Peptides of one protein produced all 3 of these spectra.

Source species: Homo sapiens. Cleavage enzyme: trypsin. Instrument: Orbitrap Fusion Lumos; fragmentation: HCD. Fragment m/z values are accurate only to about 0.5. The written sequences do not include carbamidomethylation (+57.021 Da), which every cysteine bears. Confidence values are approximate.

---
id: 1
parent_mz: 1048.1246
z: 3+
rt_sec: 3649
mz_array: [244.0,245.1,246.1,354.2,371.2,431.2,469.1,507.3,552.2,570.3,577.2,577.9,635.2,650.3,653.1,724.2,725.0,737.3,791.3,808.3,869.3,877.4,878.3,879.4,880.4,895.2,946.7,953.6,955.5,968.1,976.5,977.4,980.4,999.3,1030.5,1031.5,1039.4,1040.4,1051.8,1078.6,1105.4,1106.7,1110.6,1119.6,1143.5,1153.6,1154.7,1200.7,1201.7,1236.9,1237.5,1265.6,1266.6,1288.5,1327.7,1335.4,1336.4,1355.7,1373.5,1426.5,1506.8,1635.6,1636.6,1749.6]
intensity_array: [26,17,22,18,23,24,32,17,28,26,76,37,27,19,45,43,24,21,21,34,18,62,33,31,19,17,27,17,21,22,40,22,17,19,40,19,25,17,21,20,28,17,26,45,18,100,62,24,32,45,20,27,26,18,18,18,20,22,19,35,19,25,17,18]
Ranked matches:
1) (-17.03)-QLEDTTAYCGERVELECEVSEDDANVK (prob. 0.99)
Peak assignments: 877.4 y(8); 1236.9 y(21)++; 1119.6 y(19)++; 724.2 b(7)-H2O; 976.5 y(9); 1030.5 y(18)-H2O++; 878.3 y(8) isotope; 469.1 b(4); 552.2 b(5)-H2O; 1105.4 y(10) or b(10)-NH3; 946.7 y(16)++; 1265.6 y(11); 1110.6 y(19)-H2O++; 570.3 b(5); 1266.6 y(11) isotope; 1039.4 y(18)++; 1635.6 b(14); 431.2 y(4); 246.1 y(2); 977.4 y(9) isotope; 1506.8 b(13); 354.2 b(3)

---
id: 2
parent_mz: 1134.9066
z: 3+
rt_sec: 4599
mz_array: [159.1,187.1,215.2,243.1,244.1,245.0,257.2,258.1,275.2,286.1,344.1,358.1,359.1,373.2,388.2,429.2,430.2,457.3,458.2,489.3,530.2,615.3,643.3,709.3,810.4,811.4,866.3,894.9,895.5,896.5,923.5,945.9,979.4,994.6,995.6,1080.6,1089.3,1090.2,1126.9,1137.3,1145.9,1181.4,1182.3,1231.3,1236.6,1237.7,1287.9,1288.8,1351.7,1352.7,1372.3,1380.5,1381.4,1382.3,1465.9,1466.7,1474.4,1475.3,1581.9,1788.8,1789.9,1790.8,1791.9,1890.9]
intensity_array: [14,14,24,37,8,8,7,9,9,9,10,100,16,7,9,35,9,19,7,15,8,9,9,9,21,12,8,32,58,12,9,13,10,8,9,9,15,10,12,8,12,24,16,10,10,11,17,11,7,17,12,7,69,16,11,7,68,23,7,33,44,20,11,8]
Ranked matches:
1) IEDVWGENVALTWTPPKDDGNAAITGYTIQK (prob. 0.99)
Peak assignments: 358.1 b(3); 1789.9 y(17) isotope; 243.1 b(2); 429.2 a(4); 1788.8 y(17); 894.9 y(17)++; 1181.4 y(22)++; 215.2 a(2); 810.4 y(7); 457.3 b(4); 1287.9 y(24)++; 359.1 b(3) isotope; 489.3 y(4); 1089.3 y(20)++; 159.1 immonium W; 945.9 y(18)++; 811.4 y(7) isotope; 1145.9 y(21)++; 1236.6 y(12); 923.5 y(8); 643.3 b(5); 615.3 a(5); 275.2 y(2); 709.3 y(6); 258.1 y(2)-NH3; 388.2 y(3); 245.0 y(4)++; 994.6 y(9); 1466.7 y(14); 1380.5 y(26)++; 458.2 b(4) isotope; 257.2 y(2)-H2O; 1351.7 y(13)

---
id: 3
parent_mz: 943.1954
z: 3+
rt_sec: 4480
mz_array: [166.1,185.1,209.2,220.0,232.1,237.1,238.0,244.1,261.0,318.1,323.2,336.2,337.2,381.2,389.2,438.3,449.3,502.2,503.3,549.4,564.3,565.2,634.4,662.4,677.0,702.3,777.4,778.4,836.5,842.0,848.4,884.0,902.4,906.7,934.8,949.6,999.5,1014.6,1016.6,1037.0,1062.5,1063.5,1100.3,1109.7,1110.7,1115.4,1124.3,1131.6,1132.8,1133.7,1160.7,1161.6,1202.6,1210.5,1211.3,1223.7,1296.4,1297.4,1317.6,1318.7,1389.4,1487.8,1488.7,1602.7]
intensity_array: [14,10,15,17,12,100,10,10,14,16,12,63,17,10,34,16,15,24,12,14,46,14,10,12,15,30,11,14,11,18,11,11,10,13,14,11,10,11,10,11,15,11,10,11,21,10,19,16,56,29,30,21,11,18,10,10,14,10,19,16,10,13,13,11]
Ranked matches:
1) VHVIDPPKIILDGLDADNTVTVIAGNK (prob. 0.99)
Peak assignments: 237.1 b(2); 336.2 b(3); 1132.8 y(22)++; 564.3 b(5); 389.2 y(4); 702.3 y(7); 502.2 y(5); 1317.6 y(13); 1318.7 y(13) isotope; 1131.6 y(11); 318.1 y(3); 449.3 b(4); 209.2 a(2); 261.0 y(2); 1296.4 y(25)++; 565.2 b(5) isotope; 1487.8 y(15); 1488.7 y(15) isotope; 906.7 b(17)++; 1202.6 y(12); 1602.7 y(16); 999.5 b(9); 902.4 y(9); 1016.6 y(10); 244.1 y(2)-NH3

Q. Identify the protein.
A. Myosin-binding protein C, slow-type (MYBPC1, Q00872).

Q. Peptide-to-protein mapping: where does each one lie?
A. QLEDTTAYCGERVELECEVSEDDANVK (347-373), VHVIDPPKIILDGLDADNTVTVIAGNK (516-542), IEDVWGENVALTWTPPKDDGNAAITGYTIQK (940-970).

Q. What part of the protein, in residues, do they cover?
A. Residue count: 85 covered of 1141 total (7%).